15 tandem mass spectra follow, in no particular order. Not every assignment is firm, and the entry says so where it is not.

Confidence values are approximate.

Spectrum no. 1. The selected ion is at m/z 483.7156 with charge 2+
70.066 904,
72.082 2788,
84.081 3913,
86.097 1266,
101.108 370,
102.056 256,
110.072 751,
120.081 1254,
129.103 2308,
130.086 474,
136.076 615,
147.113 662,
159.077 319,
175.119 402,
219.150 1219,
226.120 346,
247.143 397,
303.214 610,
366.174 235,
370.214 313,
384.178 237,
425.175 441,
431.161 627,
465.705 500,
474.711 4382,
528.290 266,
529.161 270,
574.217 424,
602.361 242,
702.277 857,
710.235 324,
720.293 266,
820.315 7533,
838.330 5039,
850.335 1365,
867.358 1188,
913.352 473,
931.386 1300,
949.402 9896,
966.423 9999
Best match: VFEDYKK with a calcium ion in place of two protons (+37.947 Da); the site is not settled
Chance of being right: 90%
From protein: Pyruvate carboxylase (SMACR_05967, A0A8S8ZUM7); Observed mass: 965.417 Da
Annotation: 966.423: parent, 820.315: b6, 474.711: parent-H2O^2+, 84.081: immonium K-NH3, 72.082: immonium V, 129.103: y1-H2O, 850.335: y6-NH3, 120.081: immonium F, 219.150: a2, 867.358: y6, 702.277: y5-H2O, 147.113: y1, 136.076: immonium Y, 130.086: y1-NH3, 425.175: y6-H2O^2+, 574.217: y4-NH3, 247.143: b2, 101.108: immonium K, 529.161: b4, 720.293: y5, 102.056: immonium E

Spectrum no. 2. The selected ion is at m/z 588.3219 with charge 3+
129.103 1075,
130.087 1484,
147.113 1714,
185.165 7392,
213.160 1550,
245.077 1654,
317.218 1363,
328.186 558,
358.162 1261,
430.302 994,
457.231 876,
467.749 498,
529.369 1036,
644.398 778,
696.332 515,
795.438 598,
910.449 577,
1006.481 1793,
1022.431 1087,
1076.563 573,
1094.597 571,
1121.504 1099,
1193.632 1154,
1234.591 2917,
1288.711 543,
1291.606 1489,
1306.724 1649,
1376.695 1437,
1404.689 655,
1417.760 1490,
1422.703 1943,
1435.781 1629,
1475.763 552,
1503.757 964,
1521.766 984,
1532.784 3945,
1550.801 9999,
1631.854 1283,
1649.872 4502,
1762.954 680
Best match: LVDELVALDIDVLGIK with a calcium ion in place of two protons (+37.947 Da); the site is not settled
Chance of being right: 90%
From protein: Pyruvate carboxylase (SMACR_05967, A0A8S8ZUM7); Observed mass: 1761.944 Da
Annotation: 1550.801: y14, 185.165: a2, 1649.872: y15, 1532.784: y14-H2O, 1234.591: b11, 1006.481: b9, 147.113: y1, 245.077: internal-DE, 1306.724: y12, 1435.781: y13, 213.160: b2, 1417.760: y13-H2O, 130.087: y1-NH3, 317.218: y3, 1631.854: y15-H2O, 358.162: internal-DEL, 1193.632: y11, 129.103: y1-H2O, 529.369: y5, 430.302: y4, 1503.757: b14, 457.231: b4, 644.398: y6, 1762.954: parent, 910.449: y8, 1076.563: y10-H2O, 328.186: b3, 1475.763: a14, 1288.711: y12-H2O

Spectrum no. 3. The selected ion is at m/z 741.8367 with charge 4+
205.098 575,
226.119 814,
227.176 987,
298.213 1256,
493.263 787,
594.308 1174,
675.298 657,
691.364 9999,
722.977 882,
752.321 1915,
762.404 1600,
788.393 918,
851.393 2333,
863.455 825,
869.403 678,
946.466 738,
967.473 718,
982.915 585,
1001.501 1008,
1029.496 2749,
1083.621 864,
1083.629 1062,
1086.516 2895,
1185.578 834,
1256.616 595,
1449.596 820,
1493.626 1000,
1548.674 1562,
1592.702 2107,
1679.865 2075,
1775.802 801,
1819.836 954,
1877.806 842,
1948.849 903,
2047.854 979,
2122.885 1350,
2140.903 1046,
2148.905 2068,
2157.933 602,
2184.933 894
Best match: EGDDKPQVFENIVSESTSTTAPTSSATK + a calcium ion in place of two protons (+37.947 Da) (site open)
Chance of being right: 40%
Observed mass: 2963.318 Da
Annotation: 691.364: y7, 851.393: b8-H2O, 1592.702: y16, 752.321: b7-H2O, 762.404: y8, 594.308: y6, 1493.626: y15, 1819.836: y18, 1948.849: y19, 2184.933: b20-H2O, 863.455: y9, 226.119: internal-PQ, 493.263: y5, 946.466: y10-H2O, 869.403: b8

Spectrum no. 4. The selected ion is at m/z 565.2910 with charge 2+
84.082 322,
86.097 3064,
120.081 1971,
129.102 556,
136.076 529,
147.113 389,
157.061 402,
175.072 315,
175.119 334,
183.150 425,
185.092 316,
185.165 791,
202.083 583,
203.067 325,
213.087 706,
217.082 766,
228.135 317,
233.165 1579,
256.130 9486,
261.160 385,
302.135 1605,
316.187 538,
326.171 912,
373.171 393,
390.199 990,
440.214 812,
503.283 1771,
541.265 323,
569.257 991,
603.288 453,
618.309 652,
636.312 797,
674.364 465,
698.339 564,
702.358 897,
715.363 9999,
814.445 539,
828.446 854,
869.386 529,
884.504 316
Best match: [Formyl]-SSVIPDLNEK
Chance of being right: 60%
Alternative assignments: SS[Formyl]VIPDLNEK, probability 10%; S[Formyl]SVIPDLNEK, probability 10%
From protein: Biotin carboxylase (SMACR_09567, A0A8S8ZG96); Observed mass: 1128.567 Da
Annotation for the leading candidate: 715.363: y6, 86.097: immonium L/I, 503.283: y4, 302.135: b3, 569.257: internal-PDLNE, 390.199: y3, 326.171: internal-IPD, 828.446: y7, 440.214: internal-PDLN, 213.087: internal-PD, 618.309: y5, 698.339: y6-NH3, 129.102: y1-H2O, 373.171: y3-NH3, 147.113: y1, 203.067: b2, 84.082: immonium K-NH3, 228.135: internal-LN, 185.092: internal-PD-CO, 175.072: a2

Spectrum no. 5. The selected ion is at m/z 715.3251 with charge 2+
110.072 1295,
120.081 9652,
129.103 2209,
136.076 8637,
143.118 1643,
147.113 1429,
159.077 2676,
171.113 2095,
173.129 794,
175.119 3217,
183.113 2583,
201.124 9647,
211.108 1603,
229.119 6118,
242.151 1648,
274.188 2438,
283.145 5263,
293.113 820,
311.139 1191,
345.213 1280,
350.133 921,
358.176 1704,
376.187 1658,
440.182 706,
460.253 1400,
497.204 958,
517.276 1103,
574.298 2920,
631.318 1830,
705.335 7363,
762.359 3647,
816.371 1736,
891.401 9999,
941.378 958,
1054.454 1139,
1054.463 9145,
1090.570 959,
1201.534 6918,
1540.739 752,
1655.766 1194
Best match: EVFYEMNGE[Carbamidomethyl]VR
Chance of being right: 55%
Alternative assignments: EVFYE[Carbamidomethyl]MNGEVR, probability 10%; EVFYEM[Carbamidomethyl]NGEVR, probability 10%
Observed mass: 1428.636 Da
Annotation for the leading candidate: 891.401: y7, 120.081: immonium F, 201.124: a2, 1054.463: y8, 136.076: immonium Y, 1201.534: y9, 229.119: b2, 283.145: internal-FY-CO, 762.359: y6, 175.119: y1, 274.188: y2, 631.318: y5, 358.176: b3-H2O, 376.187: b3, 211.108: b2-H2O, 460.253: y3, 311.139: internal-FY, 517.276: y4, 293.113: internal-YE, 440.182: internal-FYE

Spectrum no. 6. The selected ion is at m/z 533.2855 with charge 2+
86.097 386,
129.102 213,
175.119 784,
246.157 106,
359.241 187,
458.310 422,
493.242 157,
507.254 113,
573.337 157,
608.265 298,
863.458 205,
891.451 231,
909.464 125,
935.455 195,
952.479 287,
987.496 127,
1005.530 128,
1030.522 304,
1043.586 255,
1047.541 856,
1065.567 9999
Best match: LNKDDVLAR with a sodium ion in place of a proton (+21.982 Da); the site is not settled
Chance of being right: 90%
From protein: Pyruvate carboxylase (SMACR_05967, A0A8S8ZUM7); Observed mass: 1064.556 Da
Annotation: 1065.567: parent, 175.119: y1, 458.310: y4, 86.097: immonium L/I, 608.265: b5, 952.479: y8, 891.451: b8, 863.458: a8, 935.455: y8-NH3, 359.241: y3, 573.337: y5, 493.242: b4, 246.157: y2

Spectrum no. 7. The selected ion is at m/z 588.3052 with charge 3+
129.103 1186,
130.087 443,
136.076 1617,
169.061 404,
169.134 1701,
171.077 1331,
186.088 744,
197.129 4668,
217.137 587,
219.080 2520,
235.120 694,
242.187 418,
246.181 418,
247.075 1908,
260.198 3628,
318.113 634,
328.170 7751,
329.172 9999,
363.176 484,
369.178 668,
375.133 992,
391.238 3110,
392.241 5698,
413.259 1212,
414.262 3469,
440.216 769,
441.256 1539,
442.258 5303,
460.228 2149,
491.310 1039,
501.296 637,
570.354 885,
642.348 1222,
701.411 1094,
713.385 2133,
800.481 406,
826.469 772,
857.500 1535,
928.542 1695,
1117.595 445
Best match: GQYTPVGAYLAGD[Dehydrated]EIVK
Chance of being right: 30%
Alternative assignments: GQYTPVGAYLAGDE[Dehydrated]IVK, probability 10%
Observed mass: 1761.894 Da
Annotation for the leading candidate: 713.385: y7, 136.076: immonium Y, 642.348: y6, 129.103: y1-H2O, 826.469: y8, 186.088: b2, 1117.595: y11, 130.087: y1-NH3, 246.181: y2, 169.061: b2-NH3

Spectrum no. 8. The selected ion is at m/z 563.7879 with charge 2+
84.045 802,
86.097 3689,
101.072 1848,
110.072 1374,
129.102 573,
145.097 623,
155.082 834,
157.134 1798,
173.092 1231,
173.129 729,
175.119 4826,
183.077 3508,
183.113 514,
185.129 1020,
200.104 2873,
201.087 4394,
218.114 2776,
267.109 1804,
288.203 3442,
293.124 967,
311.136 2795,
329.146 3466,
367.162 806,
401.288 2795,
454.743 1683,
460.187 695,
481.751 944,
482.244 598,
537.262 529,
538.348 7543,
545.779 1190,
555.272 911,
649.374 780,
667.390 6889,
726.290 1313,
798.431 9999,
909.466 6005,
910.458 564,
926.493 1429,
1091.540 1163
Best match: [Formyl]-TAQMEHILR
Chance of being right: 85%
Backbone bonds with an ion: 7 of 8; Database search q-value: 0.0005; From protein: Biotin carboxylase (SMACR_09567, A0A8S8ZG96); Observed mass: 1125.561 Da; Order taken from the database: T1-A2
Annotation: 798.431: y6, 538.348: y4, 667.390: y5, 909.466: y7-NH3, 175.119: y1, 201.087: b2, 86.097: immonium L/I, 183.077: b2-H2O, 329.146: b3, 288.203: y2, 200.104: internal-AQ, 311.136: b3-H2O, 401.288: y3, 101.072: immonium Q, 267.109: internal-EH, 454.743: y7-H2O^2+, 926.493: y7, 110.072: immonium H, 726.290: b6, 173.092: a2, 555.272: parent-NH3^2+, 84.045: immonium E-H2O, 649.374: y5-H2O, 460.187: b4

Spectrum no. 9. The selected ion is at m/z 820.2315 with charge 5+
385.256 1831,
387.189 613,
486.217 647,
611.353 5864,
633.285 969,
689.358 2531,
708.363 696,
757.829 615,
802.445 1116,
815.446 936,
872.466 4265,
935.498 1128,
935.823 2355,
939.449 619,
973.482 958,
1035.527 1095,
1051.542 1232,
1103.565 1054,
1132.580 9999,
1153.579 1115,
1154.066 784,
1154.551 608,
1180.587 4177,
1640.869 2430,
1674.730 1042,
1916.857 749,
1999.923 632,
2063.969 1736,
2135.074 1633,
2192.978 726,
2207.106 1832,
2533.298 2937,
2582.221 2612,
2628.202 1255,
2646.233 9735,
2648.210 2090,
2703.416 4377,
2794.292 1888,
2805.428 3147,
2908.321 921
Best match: IQVEHTITEEITGIDIVAAQIQIAAGATLEQLGLTQDR, carrying a potassium ion in place of a proton (+37.956 Da) at an undetermined site
Chance of being right: 40%
Observed mass: 4096.121 Da
Annotation: 2703.416: y26, 1180.587: b10, 2533.298: y24, 689.358: y6, 2135.074: y20, 1051.542: b9, 802.445: y7, 1103.565: y21^2+, 708.363: b6, 387.189: internal-TGID

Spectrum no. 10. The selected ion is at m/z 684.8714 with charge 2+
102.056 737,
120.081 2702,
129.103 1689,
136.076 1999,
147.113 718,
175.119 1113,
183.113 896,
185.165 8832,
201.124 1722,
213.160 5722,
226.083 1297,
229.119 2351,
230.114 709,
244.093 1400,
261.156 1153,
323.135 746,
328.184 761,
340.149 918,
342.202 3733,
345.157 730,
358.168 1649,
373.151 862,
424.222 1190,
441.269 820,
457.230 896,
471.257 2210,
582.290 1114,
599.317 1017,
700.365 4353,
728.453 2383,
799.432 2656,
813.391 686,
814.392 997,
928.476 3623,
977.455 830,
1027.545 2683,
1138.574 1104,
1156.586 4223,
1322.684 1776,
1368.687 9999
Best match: IVEVEVTQLN[Ammonia-loss]NK
Chance of being right: 70%
Observed mass: 1367.728 Da
Annotation: 185.165: a2, 213.160: b2, 700.365: y6, 1156.586: y10, 342.202: b3, 928.476: y8, 1027.545: y9, 799.432: y7, 229.119: internal-VE, 471.257: y4, 201.124: internal-VT, 129.103: y1-H2O, 261.156: y2, 582.290: y5-NH3, 1138.574: y10-H2O, 599.317: y5, 183.113: internal-VT-H2O, 457.230: internal-VEVE, 441.269: b4, 102.056: immonium E, 147.113: y1, 230.114: internal-TQ

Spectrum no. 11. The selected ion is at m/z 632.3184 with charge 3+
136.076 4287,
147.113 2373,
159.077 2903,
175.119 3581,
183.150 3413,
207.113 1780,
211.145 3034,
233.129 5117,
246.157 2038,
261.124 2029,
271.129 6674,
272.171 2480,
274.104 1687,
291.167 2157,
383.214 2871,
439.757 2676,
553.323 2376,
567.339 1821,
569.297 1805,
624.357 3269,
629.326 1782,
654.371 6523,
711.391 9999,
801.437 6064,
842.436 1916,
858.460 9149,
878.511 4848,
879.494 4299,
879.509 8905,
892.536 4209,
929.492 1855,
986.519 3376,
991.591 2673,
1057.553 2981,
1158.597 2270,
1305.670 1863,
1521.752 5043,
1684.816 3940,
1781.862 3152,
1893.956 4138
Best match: LPYSEFTAQFSALH[Carbamidomethyl]AR
Chance of being right: 45%
Observed mass: 1893.933 Da
Annotation: 711.391: y6, 858.460: y7, 233.129: internal-PY-CO, 1521.752: y13, 136.076: immonium Y, 1684.816: y14, 175.119: y1, 183.150: a2, 986.519: y8, 624.357: y5, 1781.862: y15, 211.145: b2, 1057.553: y9, 159.077: internal-SA, 553.323: y4, 1158.597: y10, 246.157: y2, 261.124: internal-PY, 1305.670: y11

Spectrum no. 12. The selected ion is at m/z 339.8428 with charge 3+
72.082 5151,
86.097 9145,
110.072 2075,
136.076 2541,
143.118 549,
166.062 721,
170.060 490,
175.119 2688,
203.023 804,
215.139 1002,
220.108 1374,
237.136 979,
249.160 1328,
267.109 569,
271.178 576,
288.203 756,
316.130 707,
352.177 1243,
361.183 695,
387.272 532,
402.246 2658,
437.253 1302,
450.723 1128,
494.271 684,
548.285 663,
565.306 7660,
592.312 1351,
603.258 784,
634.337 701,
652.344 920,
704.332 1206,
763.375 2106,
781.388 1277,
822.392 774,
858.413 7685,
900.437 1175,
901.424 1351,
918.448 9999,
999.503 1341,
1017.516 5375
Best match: VHELNVIR plus a calcium ion in place of two protons (+37.947 Da), site not determined
Chance of being right: 90%
From protein: Biotin carboxylase (SMACR_09567, A0A8S8ZG96); Observed mass: 1016.507 Da
Annotation: 918.448: y7, 86.097: immonium L/I, 1017.516: parent, 72.082: immonium V, 175.119: y1, 763.375: y6-H2O, 110.072: immonium H, 901.424: y7-NH3, 781.388: y6, 900.437: y7-H2O, 450.723: y7-H2O^2+, 237.136: b2, 288.203: y2, 316.130: b5^2+, 271.178: y2-NH3, 387.272: y3

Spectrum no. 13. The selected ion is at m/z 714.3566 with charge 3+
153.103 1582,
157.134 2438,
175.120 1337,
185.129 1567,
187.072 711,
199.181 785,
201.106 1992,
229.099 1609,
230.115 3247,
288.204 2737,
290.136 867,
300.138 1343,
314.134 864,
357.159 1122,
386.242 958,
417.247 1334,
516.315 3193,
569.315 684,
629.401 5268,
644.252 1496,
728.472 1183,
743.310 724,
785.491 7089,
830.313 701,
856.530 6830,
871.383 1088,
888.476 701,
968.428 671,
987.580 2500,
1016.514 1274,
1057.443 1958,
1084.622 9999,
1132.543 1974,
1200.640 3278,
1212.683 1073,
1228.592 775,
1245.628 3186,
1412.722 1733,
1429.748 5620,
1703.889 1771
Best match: ADPTDSS[Formyl]QVGAPMAGVLVELR
Chance of being right: 35%
Alternative assignments: ADPTDS[Formyl]SQVGAPMAGVLVELR, probability 35%; ADPT[Formyl]DSSQVGAPMAGVLVELR, probability 20%
From protein: Pyruvate carboxylase (SMACR_05967, A0A8S8ZUM7); Observed mass: 2140.048 Da
Annotation for the leading candidate: 1084.622: y10, 785.491: y7, 856.530: y8, 629.401: y5, 516.315: y4, 288.204: y2, 201.106: internal-PM-CO, 1057.443: b11, 229.099: internal-PM, 644.252: internal-PTDSS[Formyl]Q, 300.138: internal-APM, 175.120: y1, 417.247: y3, 728.472: y6, 357.159: internal-GAPM, 1212.683: y12, 314.134: internal-DPT, 187.072: b2, 830.313: b8, 569.315: internal-PMAGVL

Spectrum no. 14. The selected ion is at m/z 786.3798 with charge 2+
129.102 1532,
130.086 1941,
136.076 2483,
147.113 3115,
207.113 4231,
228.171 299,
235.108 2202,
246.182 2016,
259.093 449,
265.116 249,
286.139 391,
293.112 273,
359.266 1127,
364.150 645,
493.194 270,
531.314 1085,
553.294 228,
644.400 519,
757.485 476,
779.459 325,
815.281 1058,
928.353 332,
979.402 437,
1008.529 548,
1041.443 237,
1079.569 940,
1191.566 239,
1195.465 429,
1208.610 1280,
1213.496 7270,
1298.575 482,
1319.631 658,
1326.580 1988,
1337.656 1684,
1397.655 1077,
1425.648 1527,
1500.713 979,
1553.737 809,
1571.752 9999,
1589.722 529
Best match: unassigned
Observed mass: 1570.745 Da

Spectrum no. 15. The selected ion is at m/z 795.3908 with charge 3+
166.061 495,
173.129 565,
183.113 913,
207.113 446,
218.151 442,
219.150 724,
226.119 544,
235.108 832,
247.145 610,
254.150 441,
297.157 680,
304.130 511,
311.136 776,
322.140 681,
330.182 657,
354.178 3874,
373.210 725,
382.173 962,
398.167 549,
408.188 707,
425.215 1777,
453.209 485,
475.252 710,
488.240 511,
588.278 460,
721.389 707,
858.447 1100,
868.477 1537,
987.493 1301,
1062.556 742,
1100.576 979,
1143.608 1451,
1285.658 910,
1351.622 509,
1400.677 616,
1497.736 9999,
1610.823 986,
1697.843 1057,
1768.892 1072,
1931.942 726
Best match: GAN[Ammonia-loss]GVAYASLPDNAIEHFVEQAK
Chance of being right: 70%
Observed mass: 2383.151 Da
Annotation: 1497.736: y13, 354.178: a5, 425.215: a6, 987.493: y8, 858.447: y7, 1768.892: y16, 1697.843: y15, 1610.823: y14, 1100.576: y9, 382.173: b5, 1285.658: y11, 235.108: internal-AY, 1931.942: y17, 219.150: internal-FV-CO, 475.252: y4, 721.389: y6, 322.140: internal-YAS, 1400.677: y12, 247.145: internal-FV, 398.167: internal-PDNA, 304.130: internal-YAS-H2O, 453.209: b6, 207.113: internal-AY-CO, 218.151: y2

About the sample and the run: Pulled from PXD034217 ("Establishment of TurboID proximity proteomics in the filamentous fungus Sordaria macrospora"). Biological source: Sordaria macrospora. Proteins were digested with trypsin. Spectra from Q Exactive HF. Note that fragments of known charge are reported as if singly charged.